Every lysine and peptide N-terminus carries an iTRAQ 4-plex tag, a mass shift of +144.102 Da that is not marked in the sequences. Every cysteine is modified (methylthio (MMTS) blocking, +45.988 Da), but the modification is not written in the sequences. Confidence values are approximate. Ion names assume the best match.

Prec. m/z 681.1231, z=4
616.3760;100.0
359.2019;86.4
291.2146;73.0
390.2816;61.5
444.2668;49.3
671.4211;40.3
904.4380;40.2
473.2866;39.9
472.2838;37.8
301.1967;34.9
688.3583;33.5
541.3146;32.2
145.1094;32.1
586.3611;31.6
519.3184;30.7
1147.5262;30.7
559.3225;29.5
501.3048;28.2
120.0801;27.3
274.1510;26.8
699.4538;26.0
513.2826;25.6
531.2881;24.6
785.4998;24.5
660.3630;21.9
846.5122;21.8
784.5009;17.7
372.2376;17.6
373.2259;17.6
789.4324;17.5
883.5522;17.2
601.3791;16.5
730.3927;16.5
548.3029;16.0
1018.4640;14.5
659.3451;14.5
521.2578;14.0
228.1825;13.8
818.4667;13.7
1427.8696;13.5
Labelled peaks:
* 291.2146 = y_1+ +K
* 390.2816 = y_2+ +V
* 519.3184 = y_3+ +E
* 616.3760 = y_4+ +P
* 601.3791 = y_8++
* 359.2019 = b_2+ +VD
* 472.2838 = b_3+ +I
* 559.3225 = b_4+ +S
* 688.3583 = b_5+ +E
* 904.4380 = b_7+ +TD
* 1018.4640 = b_8+ +N
* 1147.5262 = b_9+ +E
* 541.3146 = b_4-H2O+
* 660.3630 = a_5+
* 586.3611 = internal IKAE
* 120.0801 = imm F
* 145.1094 = cleaved tag
Peptide: VDISETDNEFLIKAEIPEVK
Certainty: firm
Theoretical neutral mass: 2720.4849 Da; Share of listed intensity explained: 57%; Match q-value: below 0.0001; Protein match: Hsp20/alpha crystallin family protein (DN052_15375, A0A2W1KDV3); Precursor neutral mass: 2720.463 Da; Order not shown by the fragments: V1-D2, T6-D7, F10-I12, K13-I16

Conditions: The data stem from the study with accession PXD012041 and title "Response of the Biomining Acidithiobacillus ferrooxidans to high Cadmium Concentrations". organism=Acidithiobacillus ferrooxidans ATCC 53993. Recorded for this sample: strain: ATCC 53993; material: cells; itraq mix: control (114), adapted to 100 mM CdSO4 (115), 60 min shock in 75 mM CdSO4 (116). Peptides were produced with trypsin as the protease. The mass spectrometer was TripleTOF 5600.